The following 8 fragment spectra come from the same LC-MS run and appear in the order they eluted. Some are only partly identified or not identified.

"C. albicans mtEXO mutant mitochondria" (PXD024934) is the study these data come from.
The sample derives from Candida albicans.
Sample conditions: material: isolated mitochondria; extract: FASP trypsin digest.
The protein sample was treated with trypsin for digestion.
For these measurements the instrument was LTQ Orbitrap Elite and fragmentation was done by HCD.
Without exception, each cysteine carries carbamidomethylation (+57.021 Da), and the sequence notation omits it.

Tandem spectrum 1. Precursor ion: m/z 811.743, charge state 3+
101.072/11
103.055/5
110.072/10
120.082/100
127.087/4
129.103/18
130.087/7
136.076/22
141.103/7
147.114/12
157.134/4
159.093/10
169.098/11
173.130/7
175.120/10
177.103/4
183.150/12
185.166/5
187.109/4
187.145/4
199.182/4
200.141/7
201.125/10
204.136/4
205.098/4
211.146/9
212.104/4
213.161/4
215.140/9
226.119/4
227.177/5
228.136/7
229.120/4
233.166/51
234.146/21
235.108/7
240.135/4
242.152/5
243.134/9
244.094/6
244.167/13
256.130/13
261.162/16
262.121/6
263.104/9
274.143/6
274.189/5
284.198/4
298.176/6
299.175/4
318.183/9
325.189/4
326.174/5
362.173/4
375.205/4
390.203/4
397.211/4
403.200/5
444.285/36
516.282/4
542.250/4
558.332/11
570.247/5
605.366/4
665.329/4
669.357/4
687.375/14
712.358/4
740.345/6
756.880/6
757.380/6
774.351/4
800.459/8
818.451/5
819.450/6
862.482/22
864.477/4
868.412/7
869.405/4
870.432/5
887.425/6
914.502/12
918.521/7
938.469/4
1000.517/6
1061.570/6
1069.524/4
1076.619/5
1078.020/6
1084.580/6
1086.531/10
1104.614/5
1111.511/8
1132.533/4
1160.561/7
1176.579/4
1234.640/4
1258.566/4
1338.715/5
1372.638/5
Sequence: IFGFNNHGIQQDFNIENPLSK picked at isotope +1 (0.95)
Fragment matches: Q immonium at 101.072, H immonium at 110.072, F immonium at 120.082, y1-H2O at 129.103, y1-NH3 at 130.087, y1 at 147.114, internal-LS-CO at 173.130, internal-FG-CO at 177.103, internal-PL-CO at 183.150, internal-NI-CO at 200.141, internal-LS at 201.125, internal-FG at 205.098, internal-PL at 211.146, internal-NP at 212.104, internal-IE-CO at 215.140, internal-NI at 228.136, a2 at 233.166, y2 at 234.146, internal-DF-CO at 235.108, internal-IQ at 242.152, internal-IE at 243.134, internal-QD at 244.094, b2 at 261.162, internal-FN at 262.121, internal-DF at 263.104, internal-PLS at 298.176, internal-GIQ at 299.175, b3 at 318.183, internal-NPL at 325.189, internal-FNI at 375.205, y4 at 444.285, y5 at 558.332, y6-H2O at 669.357, y6 at 687.375, y7 at 800.459, b8-H2O at 869.405, y15²⁺ at 870.432, b8 at 887.425, y8 at 914.502, b9 at 1000.517, y9 at 1061.570, y19-NH3²⁺ at 1078.020, y19²⁺ at 1086.531, y10 at 1176.579

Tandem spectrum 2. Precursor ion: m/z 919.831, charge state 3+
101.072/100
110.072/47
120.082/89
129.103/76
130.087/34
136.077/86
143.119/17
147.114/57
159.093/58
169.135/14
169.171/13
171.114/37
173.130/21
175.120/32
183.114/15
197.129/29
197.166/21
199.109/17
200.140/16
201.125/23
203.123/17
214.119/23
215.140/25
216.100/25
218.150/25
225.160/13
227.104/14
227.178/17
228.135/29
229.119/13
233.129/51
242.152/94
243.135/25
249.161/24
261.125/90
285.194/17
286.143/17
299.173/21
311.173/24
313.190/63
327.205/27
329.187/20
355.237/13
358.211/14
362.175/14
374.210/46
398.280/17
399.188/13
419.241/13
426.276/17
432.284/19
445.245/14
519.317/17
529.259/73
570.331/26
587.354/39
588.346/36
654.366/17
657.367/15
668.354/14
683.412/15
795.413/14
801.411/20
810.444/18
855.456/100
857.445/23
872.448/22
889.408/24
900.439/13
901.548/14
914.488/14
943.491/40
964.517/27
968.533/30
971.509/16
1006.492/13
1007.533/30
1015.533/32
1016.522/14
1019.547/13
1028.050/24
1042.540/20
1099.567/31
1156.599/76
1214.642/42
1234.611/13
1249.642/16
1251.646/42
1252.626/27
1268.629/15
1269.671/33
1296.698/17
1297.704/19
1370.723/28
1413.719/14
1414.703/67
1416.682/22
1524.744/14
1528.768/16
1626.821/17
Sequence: LSQPYIQTSLTEVTNILPTKPPCR picked at isotope +1 (0.85)
Fragment matches: Q immonium at 101.072, Y immonium at 136.077, a2 at 173.130, y1 at 175.120, b2-H2O at 183.114, b2 at 201.125, b3-H2O at 311.173, b3 at 329.187, y4 at 529.259, y7 at 855.456, y8 at 968.533, y18-NH3²⁺ at 1019.547, y18²⁺ at 1028.050, y21²⁺ at 1214.642, y22-H2O²⁺ at 1269.671, y11 at 1296.698, y11 M+1 at 1297.704

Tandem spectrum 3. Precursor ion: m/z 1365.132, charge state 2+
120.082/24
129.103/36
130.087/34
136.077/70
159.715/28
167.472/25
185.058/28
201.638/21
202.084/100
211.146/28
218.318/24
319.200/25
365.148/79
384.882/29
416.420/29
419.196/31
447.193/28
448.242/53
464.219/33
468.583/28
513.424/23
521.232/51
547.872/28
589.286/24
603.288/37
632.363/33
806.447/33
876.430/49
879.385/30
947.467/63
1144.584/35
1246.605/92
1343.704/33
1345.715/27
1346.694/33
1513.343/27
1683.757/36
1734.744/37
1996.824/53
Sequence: SNYVGVICTDCNVGEIAEDAIETAK picked at isotope +1 (0.70); alternatively SNYVGVICTDCN(+0.98)VGEIAEDAIETAK (0.15)
Either deamidation, or the instrument picked a heavier isotope.
Fragment matches (best match): y1-H2O at 129.103, y1-NH3 at 130.087, Y immonium at 136.077, b2-NH3 at 185.058, b2 at 202.084, y3 at 319.200, b3 at 365.148, b4-NH3 at 447.193, y4 at 448.242, b4 at 464.219, b5 at 521.232, b6-NH3 at 603.288, y6 at 632.363, y8 at 876.430, y9 at 947.467, y12 at 1246.605

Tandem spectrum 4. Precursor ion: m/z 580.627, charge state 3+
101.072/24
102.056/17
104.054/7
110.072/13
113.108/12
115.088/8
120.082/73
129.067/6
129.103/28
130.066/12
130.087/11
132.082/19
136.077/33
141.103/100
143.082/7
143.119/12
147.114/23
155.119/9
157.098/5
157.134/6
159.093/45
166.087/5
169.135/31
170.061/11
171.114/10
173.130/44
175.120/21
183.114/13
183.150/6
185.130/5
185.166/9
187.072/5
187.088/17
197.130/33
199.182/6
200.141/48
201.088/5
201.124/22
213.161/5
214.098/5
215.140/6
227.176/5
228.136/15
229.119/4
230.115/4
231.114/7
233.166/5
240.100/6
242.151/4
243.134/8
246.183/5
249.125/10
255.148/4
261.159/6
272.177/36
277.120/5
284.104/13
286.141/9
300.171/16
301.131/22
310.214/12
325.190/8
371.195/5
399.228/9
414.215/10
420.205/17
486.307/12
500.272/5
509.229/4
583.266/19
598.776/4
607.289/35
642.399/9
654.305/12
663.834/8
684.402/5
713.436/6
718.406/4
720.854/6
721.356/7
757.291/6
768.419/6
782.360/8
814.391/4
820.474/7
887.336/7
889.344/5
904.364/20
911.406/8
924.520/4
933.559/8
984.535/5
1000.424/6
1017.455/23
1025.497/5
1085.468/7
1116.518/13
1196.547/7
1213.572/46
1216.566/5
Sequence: LWNLPVIFACENNK and a sodium ion in place of a proton (+21.982 Da), position not fixed by the fragments (0.90)
Fragment matches: F immonium at 120.082, y1-H2O at 129.103, y1-NH3 at 130.087, y1 at 147.114, W immonium at 159.093, y2 at 261.159, a2 at 272.177, b2 at 300.171, internal-LPV at 310.214, internal-NLP at 325.190, b3 at 414.215, y8²⁺ at 509.229, y10-NH3²⁺ at 598.776, y10²⁺ at 607.289, y11²⁺ at 663.834, y12²⁺ at 720.854, y12²⁺ M+1 at 721.356, y6 at 757.291, y7-NH3 at 887.336, y7 at 904.364, y8-NH3 at 1000.424, y8 at 1017.455, y9 at 1116.518, y10-NH3 at 1196.547, y10 at 1213.572

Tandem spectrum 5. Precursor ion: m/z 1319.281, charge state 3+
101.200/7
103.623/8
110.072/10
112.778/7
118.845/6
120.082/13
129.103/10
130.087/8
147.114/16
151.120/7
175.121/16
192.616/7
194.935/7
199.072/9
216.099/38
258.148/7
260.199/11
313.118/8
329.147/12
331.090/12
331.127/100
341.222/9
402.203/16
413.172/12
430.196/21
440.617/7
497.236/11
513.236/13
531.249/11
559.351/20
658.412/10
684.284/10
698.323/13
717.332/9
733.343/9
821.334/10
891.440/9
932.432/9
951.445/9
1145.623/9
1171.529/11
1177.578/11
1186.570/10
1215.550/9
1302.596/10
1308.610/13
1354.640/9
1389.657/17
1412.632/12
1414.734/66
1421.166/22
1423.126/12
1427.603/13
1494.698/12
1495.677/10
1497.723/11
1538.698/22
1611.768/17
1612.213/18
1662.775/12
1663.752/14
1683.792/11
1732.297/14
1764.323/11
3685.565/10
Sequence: TNDVTTTFSFPEGEGVDHSQMIM(+15.99)PGDNIEMVGELIK picked at isotope +1 (0.50); alternatively TNDVTTTFSFPEGEGVDHSQM(+15.99)IMPGDNIEMVGELIK picked at isotope +1 (0.35)
The site of the modification is ambiguous.
Fragment matches (best match): H immonium at 110.072, F immonium at 120.082, y1-H2O at 129.103, y1-NH3 at 130.087, y1 at 147.114, b2-NH3 at 199.072, b2 at 216.099, y2 at 260.199, b3-H2O at 313.118, internal-NDV at 329.147, b3 at 331.127, a4 at 402.203, b4-NH3 at 413.172, b4 at 430.196, internal-PGDNI at 497.236, b5-H2O at 513.236, b5 at 531.249, y5 at 559.351, y6 at 658.412, b7 at 733.343, y10 at 1145.623, y21-H2O²⁺ at 1177.578, y21²⁺ at 1186.570, y26-NH3²⁺ at 1412.632, y13 at 1414.734, y26²⁺ at 1421.166, y27²⁺ at 1494.698, y29²⁺ at 1611.768

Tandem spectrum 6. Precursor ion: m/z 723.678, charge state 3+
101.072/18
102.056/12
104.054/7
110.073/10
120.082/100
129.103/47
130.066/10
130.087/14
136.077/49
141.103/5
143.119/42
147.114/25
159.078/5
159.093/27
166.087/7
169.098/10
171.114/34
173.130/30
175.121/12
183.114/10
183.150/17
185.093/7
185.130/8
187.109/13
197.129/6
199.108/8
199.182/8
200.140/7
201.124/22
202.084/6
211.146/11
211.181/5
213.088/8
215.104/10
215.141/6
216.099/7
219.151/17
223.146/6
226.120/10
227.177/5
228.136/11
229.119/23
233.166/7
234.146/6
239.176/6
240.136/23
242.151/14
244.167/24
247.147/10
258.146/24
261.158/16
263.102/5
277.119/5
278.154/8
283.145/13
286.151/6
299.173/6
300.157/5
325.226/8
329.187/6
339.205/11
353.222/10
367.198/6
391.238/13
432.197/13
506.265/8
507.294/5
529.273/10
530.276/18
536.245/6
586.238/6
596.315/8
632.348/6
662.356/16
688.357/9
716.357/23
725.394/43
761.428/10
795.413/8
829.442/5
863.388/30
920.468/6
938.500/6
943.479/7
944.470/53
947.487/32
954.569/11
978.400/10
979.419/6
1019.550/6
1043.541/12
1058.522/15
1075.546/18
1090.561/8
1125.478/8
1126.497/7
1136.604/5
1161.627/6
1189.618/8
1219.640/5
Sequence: REPFWLDVFDPTEEEMK picked at isotope +1 (0.99)
Fragment matches: E immonium at 102.056, M immonium at 104.054, F immonium at 120.082, y1-H2O at 129.103, y1-NH3 at 130.087, y1 at 147.114, W immonium at 159.093, y2 at 278.154, b2 at 286.151, y7²⁺ at 432.197, b4 at 530.276, y4 at 536.245, internal-PTEEE at 586.238, a5 at 688.357, b5 at 716.357, b6 at 829.442, y7 at 863.388, b7 at 944.470, b8 at 1043.541, y9 at 1125.478

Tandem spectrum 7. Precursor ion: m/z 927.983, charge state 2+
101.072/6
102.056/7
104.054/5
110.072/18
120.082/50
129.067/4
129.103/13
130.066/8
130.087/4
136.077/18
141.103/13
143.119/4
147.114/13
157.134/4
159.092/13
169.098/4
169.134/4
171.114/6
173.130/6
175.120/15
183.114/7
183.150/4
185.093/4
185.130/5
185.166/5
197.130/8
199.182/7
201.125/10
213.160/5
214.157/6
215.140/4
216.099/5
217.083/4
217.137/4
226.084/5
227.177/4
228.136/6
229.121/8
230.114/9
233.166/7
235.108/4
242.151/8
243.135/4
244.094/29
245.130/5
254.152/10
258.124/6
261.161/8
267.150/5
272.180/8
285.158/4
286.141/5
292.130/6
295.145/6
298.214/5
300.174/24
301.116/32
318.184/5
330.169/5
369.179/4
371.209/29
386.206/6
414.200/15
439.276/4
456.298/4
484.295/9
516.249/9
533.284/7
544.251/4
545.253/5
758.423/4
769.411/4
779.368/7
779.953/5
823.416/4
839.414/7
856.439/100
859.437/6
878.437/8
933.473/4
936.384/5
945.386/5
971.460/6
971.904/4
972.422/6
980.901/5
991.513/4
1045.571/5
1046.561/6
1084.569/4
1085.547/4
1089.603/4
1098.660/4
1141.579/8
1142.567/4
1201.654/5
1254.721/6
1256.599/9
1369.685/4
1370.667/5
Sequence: LWALLDGIDPPENMIR picked at isotope +2 (0.90)
Fragment matches: E immonium at 102.056, M immonium at 104.054, W immonium at 159.092, y1 at 175.120, a2 at 272.180, internal-LDG at 286.141, internal-ALL at 298.214, b2 at 300.174, b3 at 371.209, a4 at 456.298, b4 at 484.295, y4 at 533.284, y7-NH3 at 839.414, y7 at 856.439, y8 at 971.460, y10 at 1141.579, y11 at 1256.599, y12 at 1369.685

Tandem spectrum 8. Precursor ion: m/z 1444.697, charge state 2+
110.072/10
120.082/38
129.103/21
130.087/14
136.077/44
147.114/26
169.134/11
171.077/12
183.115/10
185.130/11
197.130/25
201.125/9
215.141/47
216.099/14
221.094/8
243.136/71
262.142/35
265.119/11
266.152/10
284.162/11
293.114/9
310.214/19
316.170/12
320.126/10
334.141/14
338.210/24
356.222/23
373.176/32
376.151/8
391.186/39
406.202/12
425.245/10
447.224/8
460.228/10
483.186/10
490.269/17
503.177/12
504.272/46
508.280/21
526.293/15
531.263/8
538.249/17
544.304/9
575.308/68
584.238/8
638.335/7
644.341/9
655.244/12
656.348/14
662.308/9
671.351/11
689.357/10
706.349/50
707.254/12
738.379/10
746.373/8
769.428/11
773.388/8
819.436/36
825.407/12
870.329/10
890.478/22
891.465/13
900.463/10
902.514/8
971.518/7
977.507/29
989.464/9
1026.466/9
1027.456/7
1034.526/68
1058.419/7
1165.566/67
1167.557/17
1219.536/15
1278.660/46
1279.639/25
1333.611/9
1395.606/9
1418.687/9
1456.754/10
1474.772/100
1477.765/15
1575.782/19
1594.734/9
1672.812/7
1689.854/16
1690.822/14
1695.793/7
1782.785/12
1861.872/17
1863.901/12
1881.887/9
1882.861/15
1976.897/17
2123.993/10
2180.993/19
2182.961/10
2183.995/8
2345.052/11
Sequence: ELLSTYGFDGDNTPVIMGSALMALEDK picked at isotope +1 (0.98)
Fragment matches: F immonium at 120.082, y1-H2O at 129.103, y1-NH3 at 130.087, Y immonium at 136.077, y1 at 147.114, internal-PV-CO at 169.134, internal-LS-H2O at 183.115, internal-AL at 185.130, internal-PV at 197.130, internal-LS at 201.125, a2 at 215.141, internal-NT at 216.099, internal-YG at 221.094, b2 at 243.136, y2 at 262.142, internal-TY at 265.119, internal-PVI at 310.214, internal-ALM at 316.170, internal-GFD at 320.126, b3-H2O at 338.210, b3 at 356.222, y3-H2O at 373.176, y3 at 391.186, b4-H2O at 425.245, y4 at 504.272, b5-H2O at 526.293, b5 at 544.304, y5 at 575.308, y13²⁺ at 689.357, y6 at 706.349, b7-H2O at 746.373, y7 at 819.436, y8 at 890.478, y9 at 977.507, b9 at 1026.466, y10 at 1034.526, y11 at 1165.566, y12 at 1278.660, b13-H2O at 1395.606, y14-H2O at 1456.754, y14 at 1474.772, y16-NH3 at 1672.812, y16 at 1689.854, y18 at 1861.872, y19 at 1976.897, y20 at 2123.993, y21 at 2180.993